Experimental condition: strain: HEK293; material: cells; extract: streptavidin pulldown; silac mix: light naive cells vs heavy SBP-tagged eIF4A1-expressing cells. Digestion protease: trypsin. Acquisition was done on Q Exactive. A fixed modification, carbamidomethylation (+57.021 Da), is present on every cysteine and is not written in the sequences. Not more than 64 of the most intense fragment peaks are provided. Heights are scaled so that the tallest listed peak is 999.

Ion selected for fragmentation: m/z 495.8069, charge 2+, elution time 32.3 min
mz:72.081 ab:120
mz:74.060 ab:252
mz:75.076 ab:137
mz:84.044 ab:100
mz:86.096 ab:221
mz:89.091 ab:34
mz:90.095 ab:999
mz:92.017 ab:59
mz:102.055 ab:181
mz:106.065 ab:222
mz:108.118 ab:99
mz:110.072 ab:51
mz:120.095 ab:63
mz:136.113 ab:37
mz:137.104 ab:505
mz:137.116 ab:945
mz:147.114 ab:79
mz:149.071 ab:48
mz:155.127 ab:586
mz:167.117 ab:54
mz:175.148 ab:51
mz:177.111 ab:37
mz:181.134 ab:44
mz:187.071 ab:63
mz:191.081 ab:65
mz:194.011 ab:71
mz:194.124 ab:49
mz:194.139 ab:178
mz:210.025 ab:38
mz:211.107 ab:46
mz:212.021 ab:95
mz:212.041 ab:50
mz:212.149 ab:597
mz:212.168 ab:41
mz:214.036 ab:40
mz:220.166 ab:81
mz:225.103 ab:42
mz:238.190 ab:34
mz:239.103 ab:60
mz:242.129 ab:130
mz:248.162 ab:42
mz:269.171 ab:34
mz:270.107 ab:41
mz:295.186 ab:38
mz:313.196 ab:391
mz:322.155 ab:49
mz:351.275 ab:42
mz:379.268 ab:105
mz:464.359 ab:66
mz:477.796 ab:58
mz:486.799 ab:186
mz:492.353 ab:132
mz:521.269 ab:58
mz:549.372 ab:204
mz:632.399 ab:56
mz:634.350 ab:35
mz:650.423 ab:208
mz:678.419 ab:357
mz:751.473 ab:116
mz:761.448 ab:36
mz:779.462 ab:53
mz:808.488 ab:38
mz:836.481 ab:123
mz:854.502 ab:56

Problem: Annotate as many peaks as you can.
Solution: 155.127 = y1; 212.149 = y2; 313.196 = y3; 379.268 = b3; 492.353 = b4; 549.372 = b5; 678.419 = b6; 779.462 = b7; 836.481 = b8; 137.116 = y1-H2O; 194.139 = y2-H2O; 295.186 = y3-H2O; 761.448 = b7-H2O; 238.190 = a2; 351.275 = a3; 464.359 = a4; 650.423 = a6; 751.473 = a7; 808.488 = a8; 486.799 = precursor-H2O++; 72.081 = immonium V; 74.060 = immonium T; 84.044 = immonium E-H2O; 86.096 = immonium L/I; 102.055 = immonium E

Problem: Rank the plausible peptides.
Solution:
- R[+10.0083]VLLGETGK[+8.0142] (0.99)

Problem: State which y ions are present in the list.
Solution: y1, y2 and y3.

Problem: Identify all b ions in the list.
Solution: b3, b4, b5, b6, b7 and b8.

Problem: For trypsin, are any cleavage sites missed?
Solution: No.